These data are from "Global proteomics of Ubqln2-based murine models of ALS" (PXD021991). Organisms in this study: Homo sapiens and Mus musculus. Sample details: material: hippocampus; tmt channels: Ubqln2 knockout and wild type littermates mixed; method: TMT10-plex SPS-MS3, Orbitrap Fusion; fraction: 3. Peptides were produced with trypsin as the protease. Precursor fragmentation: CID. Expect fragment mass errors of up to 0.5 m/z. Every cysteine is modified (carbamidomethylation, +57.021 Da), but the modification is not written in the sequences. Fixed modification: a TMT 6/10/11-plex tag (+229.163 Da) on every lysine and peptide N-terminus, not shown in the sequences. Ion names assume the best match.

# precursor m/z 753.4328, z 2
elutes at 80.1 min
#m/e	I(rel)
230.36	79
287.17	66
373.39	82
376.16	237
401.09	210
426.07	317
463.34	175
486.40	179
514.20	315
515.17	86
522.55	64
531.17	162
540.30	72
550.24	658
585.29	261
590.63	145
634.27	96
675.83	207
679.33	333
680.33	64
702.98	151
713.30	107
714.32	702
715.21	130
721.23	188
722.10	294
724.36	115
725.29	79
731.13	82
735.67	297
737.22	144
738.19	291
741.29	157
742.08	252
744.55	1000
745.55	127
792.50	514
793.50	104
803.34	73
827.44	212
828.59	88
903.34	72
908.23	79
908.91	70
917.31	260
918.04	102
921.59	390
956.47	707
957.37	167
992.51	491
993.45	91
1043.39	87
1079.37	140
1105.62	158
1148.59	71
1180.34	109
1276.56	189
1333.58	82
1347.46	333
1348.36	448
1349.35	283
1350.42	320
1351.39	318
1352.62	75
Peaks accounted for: 287.17 b1, 376.16 y1, 401.09 b2, 463.34 y2, 486.40 a3, 514.20 b3, 515.17 b3 13C, 550.24 y3, 585.29 b4, 679.33 y4, 680.33 y4 13C, 714.32 b5, 715.21 b5 13C, 744.55 parent-H2O++, 792.50 y5, 793.50 y5 13C, 827.44 b6, 828.59 b6 13C, 903.34 y6-H2O, 921.59 y6, 956.47 b7, 957.37 b7 13C, 992.51 y7, 993.45 y7 13C, 1043.39 b8, 1105.62 y8
Call: GNLAELESSK, 99%
PTMs: only the fixed ones; Error: +0.5 ppm; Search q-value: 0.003; Residues whose order the peaks leave open: none